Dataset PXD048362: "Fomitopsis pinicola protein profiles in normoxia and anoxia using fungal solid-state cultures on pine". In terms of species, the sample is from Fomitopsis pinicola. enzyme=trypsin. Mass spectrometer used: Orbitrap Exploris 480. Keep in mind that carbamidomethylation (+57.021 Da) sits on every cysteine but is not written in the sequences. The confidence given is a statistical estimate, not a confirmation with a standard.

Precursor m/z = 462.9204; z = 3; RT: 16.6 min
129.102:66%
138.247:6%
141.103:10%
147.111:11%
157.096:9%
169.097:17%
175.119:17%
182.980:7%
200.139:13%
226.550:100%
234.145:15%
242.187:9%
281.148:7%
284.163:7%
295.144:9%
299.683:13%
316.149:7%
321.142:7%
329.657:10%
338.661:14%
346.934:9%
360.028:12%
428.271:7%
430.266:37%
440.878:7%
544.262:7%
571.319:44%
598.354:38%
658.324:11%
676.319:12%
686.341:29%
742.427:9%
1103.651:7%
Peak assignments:
147.111: y1
234.145: y2
430.266: y4
598.354: y6
299.683: y6^2
295.144: b5^2
676.319: b6
338.661: b6^2
129.102: y1-18
329.657: b6-18^2
200.139: a2
Likeliest peptide: NLHSHSIPAPVSK
Match probability: 0.99
Competing matches: nothing close
Modifications: none | Error: -1.6 ppm | Matched intensity: 41% | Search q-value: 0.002 | Observed mass: 1385.739 Da